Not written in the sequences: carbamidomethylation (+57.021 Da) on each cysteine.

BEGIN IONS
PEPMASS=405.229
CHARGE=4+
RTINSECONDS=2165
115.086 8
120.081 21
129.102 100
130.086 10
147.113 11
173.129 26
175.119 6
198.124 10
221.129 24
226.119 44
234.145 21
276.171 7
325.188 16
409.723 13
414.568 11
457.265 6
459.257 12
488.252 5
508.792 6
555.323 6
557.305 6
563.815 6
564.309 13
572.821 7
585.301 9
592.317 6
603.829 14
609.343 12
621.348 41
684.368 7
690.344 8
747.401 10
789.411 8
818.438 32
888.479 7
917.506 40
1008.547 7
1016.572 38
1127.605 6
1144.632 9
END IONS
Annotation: 120.081 -> imm(F); 129.102 -> y1-18; 130.086 -> y1-17; 147.113 -> y1; 198.124 -> PQ-28 internal; 221.129 -> a2; 226.119 -> PQ internal; 234.145 -> y2; 276.171 -> FK internal; 325.188 -> PQV internal; 409.723 -> y7^2; 414.568 -> y11^3; 457.265 -> y12^3; 459.257 -> y8^2; 508.792 -> y9^2; 563.815 -> y10-18^2; 564.309 -> y10-17^2; 572.821 -> y10^2; 585.301 -> b5-17; 621.348 -> y11^2; 684.368 -> b6-17; 747.401 -> y6; 818.438 -> y7; 917.506 -> y8; 1016.572 -> y9; 1127.605 -> y10-17; 1144.632 -> y10
ID: TFKPQVVALRDESK, probability 99%
Share of listed intensity explained: 82%
Bond coverage: 9 of 13
Protein match: 1-deoxy-D-xylulose-5-phosphate reductoisomerase (KIW84_046107, A0A9D4XM75)
Observed mass: 1616.887 Da
Stretches of unproven order: T1-F2, L9-E12

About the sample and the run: organism=Lathyrus oleraceus. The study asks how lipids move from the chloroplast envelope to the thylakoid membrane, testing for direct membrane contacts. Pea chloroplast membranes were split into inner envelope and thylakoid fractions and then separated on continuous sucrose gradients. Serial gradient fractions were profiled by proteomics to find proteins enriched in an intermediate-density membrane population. The sample: material: chloroplast membrane fraction; extract: sucrose gradient membrane fraction, in-gel tryptic digest. The peptides come from proteins digested with trypsin. The instrument was Orbitrap Eclipse.